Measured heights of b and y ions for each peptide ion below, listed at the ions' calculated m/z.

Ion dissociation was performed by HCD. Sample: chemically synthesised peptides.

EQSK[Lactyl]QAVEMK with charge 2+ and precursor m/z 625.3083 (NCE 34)
147.113	79 y1
258.108	21 b2
278.153	89 y2
289.154	3 y5^2
345.140	3 b3
407.196	56 y3
453.242	5 y7^2
496.758	4 y8^2
506.264	48 y4
545.257	1 b4
577.301	88 y5
705.360	71 y6
744.352	2 b6
843.421	1 b7
905.476	29 y7
992.508	100 y8
1120.567	1 y9

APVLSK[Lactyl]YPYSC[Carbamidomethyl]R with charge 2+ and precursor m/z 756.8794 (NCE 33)
169.097	84 b2
175.119	100 y1
268.166	94 b3
381.250	28 b4

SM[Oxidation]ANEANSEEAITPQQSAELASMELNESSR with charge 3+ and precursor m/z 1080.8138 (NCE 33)
175.119	20 y1
235.075	14 b2
262.151	16 y2
349.183	25 y3
478.226	24 y4
549.197	11 b5
592.269	28 y5
620.234	15 b6
705.353	33 y6
834.395	52 y7
965.436	49 y8
1052.468	100 y9
1079.395	11 b10
1123.505	97 y10
1150.432	18 b11
1236.589	45 y11
1365.631	39 y12
1436.669	19 y13
1523.701	36 y14

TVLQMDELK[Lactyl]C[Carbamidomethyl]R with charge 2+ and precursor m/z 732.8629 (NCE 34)
175.119	68 y1
201.123	100 b2
314.207	29 b3
442.266	10 b4
777.392	8 y5

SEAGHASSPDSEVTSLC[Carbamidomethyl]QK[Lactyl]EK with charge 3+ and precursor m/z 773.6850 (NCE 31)
147.113	100 y1
217.082	30 b2
277.122	12 b6^2
345.140	16 b4
382.684	3 y5^2
470.194	36 b10^2
476.271	28 y3
513.710	37 b11^2
553.237	31 b6
578.231	54 b12^2
678.289	20 b14^2
727.301	20 b8
764.361	7 y5
840.393	10 y14^2
939.380	3 b10
964.477	25 y7
1026.412	5 b11
1155.455	42 b12

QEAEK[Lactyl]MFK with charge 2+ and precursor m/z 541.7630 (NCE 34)
147.113	100 y1
258.108	22 b2
294.181	82 y2
329.146	6 b3
413.212	9 y6^2
425.222	61 y3
458.188	6 b4
625.338	82 y4
658.304	3 b5
754.380	86 y5
825.417	90 y6
936.413	9 b7
954.460	11 y7

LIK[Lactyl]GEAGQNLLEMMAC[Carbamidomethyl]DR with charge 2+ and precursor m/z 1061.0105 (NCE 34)
175.119	100 y1
227.175	21 b2
290.146	17 y2
427.292	56 b3
484.313	10 b4
613.356	9 b5
684.393	12 b6
741.414	8 b7
983.516	12 b9
1437.628	28 y12
1694.729	28 y15

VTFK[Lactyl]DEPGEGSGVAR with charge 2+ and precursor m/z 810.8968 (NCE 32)
175.119	78 y1
201.123	13 b2
246.156	7 y2
345.224	1 y3
348.192	15 b3
402.246	7 y4
489.278	5 y5
546.299	15 y6
548.308	2 b4
637.305	12 y12^2
663.335	6 b5
675.342	1 y7
710.839	4 y13^2
723.841	1 b14^2
732.363	6 y8
761.363	12 y14^2
829.416	100 y9
889.430	1 b7
946.452	6 b8
958.459	22 y10
1073.486	45 y11
1075.494	4 b9
1132.516	4 b10
1273.602	7 y12
1420.670	8 y13
1446.675	1 b14

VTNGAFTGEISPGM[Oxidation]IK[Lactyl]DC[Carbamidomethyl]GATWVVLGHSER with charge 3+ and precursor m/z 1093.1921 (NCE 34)
175.119	32 y1
201.123	18 b2
372.188	12 b4
391.194	28 y3
443.225	7 b5
528.253	23 y4
585.274	100 y5
691.341	6 b7
698.358	72 y6
797.426	81 y7
877.405	9 b9
896.495	35 y8
1082.574	29 y9
1183.622	30 y10
1311.680	29 y12